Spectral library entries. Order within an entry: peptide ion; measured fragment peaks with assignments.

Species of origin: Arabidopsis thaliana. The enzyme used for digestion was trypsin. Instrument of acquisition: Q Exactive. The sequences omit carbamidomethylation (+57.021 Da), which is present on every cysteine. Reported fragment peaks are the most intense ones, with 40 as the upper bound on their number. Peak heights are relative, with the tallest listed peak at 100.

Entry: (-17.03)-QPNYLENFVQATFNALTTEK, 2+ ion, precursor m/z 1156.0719
> 120.082; 5 <Imm-F>
> 129.103; 4 <y1-H2O>
> 147.113; 5 <y1>
> 250.120; 20 <int NY-CO>
> 258.148; 4 <y2-H2O>
> 276.157; 5 <y2>
> 278.116; 3 <int NY>
> 323.137; 87 <b3>
> 377.206; 15 <y3>
> 423.228; 3
> 441.179; 6
> 458.206; 100 <a4>
> 478.253; 29 <y4>
> 486.201; 92 <b4>
> 554.262; 5
> 571.292; 11 <a5>
> 591.339; 15 <y5>
> 599.286; 52 <b5>
> 616.274; 5
> 662.377; 14 <y6>
> 728.326; 16 <b6>
> 729.339; 7
> 776.424; 16 <y7>
> 777.411; 5
> 842.368; 6 <b7>
> 923.489; 14 <y8>
> 971.430; 3 <b8-H2O>
> 972.413; 5 <b8-NH3>
> 989.442; 63 <b8>
> 1024.543; 24 <y9>
> 1095.575; 31 <y10>
> 1205.613; 5 <y11-H2O>
> 1206.609; 15 <y11-NH3>
> 1223.634; 34 <y11>
> 1322.702; 29 <y12>
> 1469.760; 9 <y13>
> 1583.822; 19 <y14>
> 1695.822; 7 <y15-NH3>
> 1712.847; 11 <y15>
> 1713.840; 14 <y15 iso1>
Confidence: 0.99

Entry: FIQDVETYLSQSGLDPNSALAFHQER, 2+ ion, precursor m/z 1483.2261
> 120.082; 3 <Imm-F>
> 175.120; 7 <y1>
> 233.166; 6 <a2>
> 244.094; 7 <int QD>
> 304.164; 3 <y2>
> 357.177; 3 <int IQD>
> 432.222; 9 <y3>
> 472.207; 3 <int QDVE>
> 504.249; 8 <b4>
> 569.282; 17 <y4>
> 603.316; 7 <b5>
> 716.356; 13 <y5>
> 732.356; 4 <b6>
> 787.393; 15 <y6>
> 833.407; 5 <b7>
> 849.396; 3
> 900.458; 8 <y7>
> 978.460; 9 <b8-H2O>
> 996.465; 7 <b8>
> 1058.549; 5 <y9>
> 1109.547; 5 <b9>
> 1231.593; 3 <y22++>
> 1252.613; 7 <y11-NH3>
> 1269.642; 100 <y11>
> 1384.666; 12 <y12>
> 1465.708; 3
> 1474.710; 9 <precursor-NH3++>
> 1554.800; 11
> 1555.777; 10
> 1641.821; 14 <y15>
> 1642.791; 9
> 1643.759; 5
> 1769.838; 3 <y16>
> 1856.919; 20 <y17>
> 1857.899; 16
> 1964.004; 3
> 1969.954; 7 <y18>
> 1971.948; 3
> 2134.060; 3
> 2234.098; 3 <y20>
Confidence: 0.99

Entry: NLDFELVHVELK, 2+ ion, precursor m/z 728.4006
> 120.082; 18 <Imm-F>
> 129.103; 11 <y1-H2O>
> 130.087; 8 <y1-NH3>
> 147.113; 15 <y1>
> 155.119; 12
> 183.114; 21
> 200.140; 100 <a2>
> 211.109; 15 <b2-NH3>
> 228.136; 51 <b2>
> 235.109; 9
> 237.136; 9 <int VH>
> 240.099; 11
> 260.198; 16 <y2>
> 326.135; 7 <b3-NH3>
> 343.163; 20 <b3>
> 366.179; 8 <int HVE>
> 368.158; 13
> 371.231; 9 <y3-H2O>
> 389.242; 9 <y3>
> 392.147; 9 <int DFE>
> 479.264; 13 <int ELVH>
> 488.311; 14 <y4>
> 505.232; 9 <int LDFE>
> 516.296; 31
> 578.331; 14
> 615.359; 7
> 625.370; 45 <y5>
> 724.440; 22 <y6>
> 725.426; 11
> 741.359; 13
> 837.523; 22 <y7>
> 840.429; 10
> 843.473; 7
> 958.506; 18
> 966.568; 21 <y8>
> 969.475; 13
> 1071.590; 10
> 1082.564; 9
> 1113.639; 23 <y9>
> 1228.664; 38 <y10>
Confidence: 0.99